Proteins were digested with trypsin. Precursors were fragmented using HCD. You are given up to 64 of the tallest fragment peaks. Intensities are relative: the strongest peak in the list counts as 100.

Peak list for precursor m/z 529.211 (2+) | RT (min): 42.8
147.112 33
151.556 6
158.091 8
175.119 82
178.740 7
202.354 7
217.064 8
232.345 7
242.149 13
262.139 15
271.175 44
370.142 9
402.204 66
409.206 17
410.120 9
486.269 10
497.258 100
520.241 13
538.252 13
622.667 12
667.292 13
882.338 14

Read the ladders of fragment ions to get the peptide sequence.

Neutral precursor mass: 1056.407 Da, from m/z 529.211 at charge 2+.

y series from the C-terminal end, starting value H2O + H+ (19.018):
y1 147.112: +128.094 = K
y2 262.139: +115.027 = D
y3 409.206: +147.067 = F
y4 538.252: +129.046 = E
y5 667.292: +129.040 = E
Delta (MH+ - last y): 390.12 = an unread stretch

What the steps support is <gap 390.12>EEFDK; they leave the rest open.

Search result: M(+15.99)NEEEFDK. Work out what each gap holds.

The gap of 390.12 is M(+15.99)NE, calculated 390.121.
Total: 1056.407 Da calculated, 1056.407 Da from the precursor.

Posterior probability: 99%
Peak annotations: 147.112 (y1); 262.139 (y2); 409.206 (y3); 520.241 (y4-H2O); 538.252 (y4); 667.292 (y5)